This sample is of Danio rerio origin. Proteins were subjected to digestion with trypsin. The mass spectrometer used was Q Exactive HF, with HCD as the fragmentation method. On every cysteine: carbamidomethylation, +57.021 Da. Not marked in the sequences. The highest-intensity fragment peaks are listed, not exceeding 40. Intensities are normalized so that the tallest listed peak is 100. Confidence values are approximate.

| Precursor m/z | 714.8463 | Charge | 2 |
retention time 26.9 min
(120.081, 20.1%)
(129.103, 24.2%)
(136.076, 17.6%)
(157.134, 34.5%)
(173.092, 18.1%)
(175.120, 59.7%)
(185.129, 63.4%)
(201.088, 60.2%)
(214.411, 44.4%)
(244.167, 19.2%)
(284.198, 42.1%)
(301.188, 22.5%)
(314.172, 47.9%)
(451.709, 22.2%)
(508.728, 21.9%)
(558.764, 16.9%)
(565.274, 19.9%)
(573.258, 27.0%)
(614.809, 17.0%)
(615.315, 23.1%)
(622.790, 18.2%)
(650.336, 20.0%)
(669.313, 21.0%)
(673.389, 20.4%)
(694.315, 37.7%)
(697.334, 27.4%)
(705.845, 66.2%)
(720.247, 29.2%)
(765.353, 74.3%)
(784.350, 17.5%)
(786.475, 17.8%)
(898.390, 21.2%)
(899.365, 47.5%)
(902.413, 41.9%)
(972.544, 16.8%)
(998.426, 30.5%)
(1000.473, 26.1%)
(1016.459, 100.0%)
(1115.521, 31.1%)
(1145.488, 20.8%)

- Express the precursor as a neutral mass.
  1427.678 Da, obtained as 2 × (m/z − 1.00728).

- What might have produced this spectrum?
  1) EALVNHAEAFGDR - high, 99%

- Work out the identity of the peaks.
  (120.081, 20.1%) imm(F)
(129.103, 24.2%) ?
(136.076, 17.6%) ?
(157.134, 34.5%) internal-AL-28
(173.092, 18.1%) a2
(175.120, 59.7%) y1
(185.129, 63.4%) internal-AL
(201.088, 60.2%) b2
(214.411, 44.4%) ?
(244.167, 19.2%) ?
(284.198, 42.1%) internal-ALV
(301.188, 22.5%) ?
(314.172, 47.9%) b3
(451.709, 22.2%) y8^2+
(508.728, 21.9%) y9^2+
(558.764, 16.9%) ?
(565.274, 19.9%) y5
(573.258, 27.0%) ?
(614.809, 17.0%) y11^2+
(615.315, 23.1%) y11^2+ iso1
(622.790, 18.2%) ?
(650.336, 20.0%) ?
(669.313, 21.0%) ?
(673.389, 20.4%) ?
(694.315, 37.7%) y6
(697.334, 27.4%) ?
(705.845, 66.2%) precursor-18^2+
(720.247, 29.2%) ?
(765.353, 74.3%) y7
(784.350, 17.5%) ?
(786.475, 17.8%) ?
(898.390, 21.2%) ?
(899.365, 47.5%) ?
(902.413, 41.9%) y8
(972.544, 16.8%) ?
(998.426, 30.5%) ?
(1000.473, 26.1%) ?
(1016.459, 100.0%) y9
(1115.521, 31.1%) y10
(1145.488, 20.8%) ?

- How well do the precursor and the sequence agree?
  Using the theoretical m/z of 714.8469, one obtains an error of -0.9 ppm.

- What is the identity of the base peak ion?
  It is y9 at m/z 1016.459: the last 9 residues (NHAEAFGDR), charge 1+.

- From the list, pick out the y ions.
  y1, y5, y6, y7, y8, y9, y10 and y11.

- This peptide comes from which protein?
  Cytochrome P450 2K18 isoform X1 (cyp2k18, A0A8M2BB11), residues 97 to 109.